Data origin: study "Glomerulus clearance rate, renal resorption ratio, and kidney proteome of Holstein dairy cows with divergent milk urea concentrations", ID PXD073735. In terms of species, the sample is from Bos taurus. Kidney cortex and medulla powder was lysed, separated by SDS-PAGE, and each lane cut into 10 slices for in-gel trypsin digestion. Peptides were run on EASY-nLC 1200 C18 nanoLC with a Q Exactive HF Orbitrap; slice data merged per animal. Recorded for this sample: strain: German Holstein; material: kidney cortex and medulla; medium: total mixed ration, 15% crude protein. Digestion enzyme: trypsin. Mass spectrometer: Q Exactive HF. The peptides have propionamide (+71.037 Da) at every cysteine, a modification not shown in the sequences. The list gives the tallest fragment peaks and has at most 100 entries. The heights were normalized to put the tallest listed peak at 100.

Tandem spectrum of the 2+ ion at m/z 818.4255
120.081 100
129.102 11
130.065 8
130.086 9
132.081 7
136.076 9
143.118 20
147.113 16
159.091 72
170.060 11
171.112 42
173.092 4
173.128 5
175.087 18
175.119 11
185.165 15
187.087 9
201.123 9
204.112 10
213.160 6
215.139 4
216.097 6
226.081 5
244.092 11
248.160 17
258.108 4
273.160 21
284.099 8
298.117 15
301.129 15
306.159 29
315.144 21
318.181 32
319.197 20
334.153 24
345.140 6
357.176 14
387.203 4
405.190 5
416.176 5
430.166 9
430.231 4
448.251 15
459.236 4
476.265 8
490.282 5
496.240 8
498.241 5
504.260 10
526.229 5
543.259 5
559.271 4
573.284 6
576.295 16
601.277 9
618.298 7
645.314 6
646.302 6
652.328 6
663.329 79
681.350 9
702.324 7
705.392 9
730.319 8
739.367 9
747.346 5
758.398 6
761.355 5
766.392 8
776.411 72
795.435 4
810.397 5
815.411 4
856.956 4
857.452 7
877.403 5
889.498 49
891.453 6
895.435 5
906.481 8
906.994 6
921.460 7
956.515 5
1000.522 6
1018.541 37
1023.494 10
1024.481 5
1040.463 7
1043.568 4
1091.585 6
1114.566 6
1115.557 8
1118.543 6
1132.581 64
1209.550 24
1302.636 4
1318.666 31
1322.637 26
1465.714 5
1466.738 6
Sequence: VAFWNELLSQEATK [99%]
Modified residues: none | Matched intensity: 67% | Cleavages seen: 11 of 13 | Source protein: Carboxylic ester hydrolase (BREH1, F6RL89) | Residues: 544-557 | Protein's organism: Bos taurus
Peak assignments: 120.081 = imm. F; 129.102 = y1-H2O+; 130.086 = y1-NH3+; 143.118 = a2+; 147.113 = y1+; 159.091 = imm. W; 171.112 = b2+; 173.092 = internal AT; 173.128 = internal LS-CO; 201.123 = internal LS; 216.097 = internal SQ; 226.081 = internal NE-H2O; 244.092 = internal NE; 248.160 = y2+; 258.108 = internal QE; 301.129 = internal WN; 306.159 = internal FW-CO; 318.181 = b3+; 319.197 = y3+; 334.153 = internal FW; 345.140 = internal SQE; 357.176 = internal NEL; 405.190 = internal AFW; 416.176 = internal SQEA; 430.231 = y4-H2O+; 476.265 = a4+; 504.260 = b4+; 543.259 = internal WNEL; 559.271 = y5-NH3+; 576.295 = y5+; 601.277 = b5-NH3+; 618.298 = b5+; 645.314 = y6-H2O+; 646.302 = y6-NH3+; 663.329 = y6+; 730.319 = b6-NH3+; 747.346 = b6+; 758.398 = y7-H2O+; 776.411 = y7+; 889.498 = y8+; 1000.522 = y9-H2O+; 1018.541 = y9+; 1114.566 = y10-H2O+; 1115.557 = y10-NH3+; 1132.581 = y10+; 1318.666 = y11+